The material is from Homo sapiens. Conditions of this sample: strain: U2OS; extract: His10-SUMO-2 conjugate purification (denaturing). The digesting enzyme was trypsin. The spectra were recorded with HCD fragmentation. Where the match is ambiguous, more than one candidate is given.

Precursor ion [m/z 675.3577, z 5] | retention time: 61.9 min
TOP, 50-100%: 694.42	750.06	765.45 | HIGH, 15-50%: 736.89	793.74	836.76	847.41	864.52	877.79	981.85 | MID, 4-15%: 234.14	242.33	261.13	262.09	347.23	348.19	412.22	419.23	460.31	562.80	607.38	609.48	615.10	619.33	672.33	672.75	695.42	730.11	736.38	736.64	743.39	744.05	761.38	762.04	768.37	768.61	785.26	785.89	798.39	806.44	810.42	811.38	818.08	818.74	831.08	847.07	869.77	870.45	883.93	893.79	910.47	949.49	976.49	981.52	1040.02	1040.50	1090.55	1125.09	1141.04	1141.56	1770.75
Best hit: VQTTPSKPGGDRYIPHRSAAQMEVASFLLSK picked at isotope +1 (confidence 0.85)
Modifications: none | Formula: C148H239N43O45S | Cleavages seen: 10 of 30 | Protein's organism: Homo sapiens | Order not shown by the fragments: V1-T4, P5-Q21, S30-K31
Assignments: 765.45 y7 | 694.42 y6 | 750.06 b21 3+ | 864.52 y8 | 836.76 b23 3+ | 793.74 b22 3+ | 607.38 y5 | 347.23 y3 | 234.14 y2 | 412.22 b4-H2O | 869.77 b24 3+ | 810.42 y15-H2O 2+ | 348.19 internal SFL | 981.52 y27 3+ | 460.31 y4 | 562.80 y10 2+ | 419.23 internal ASFL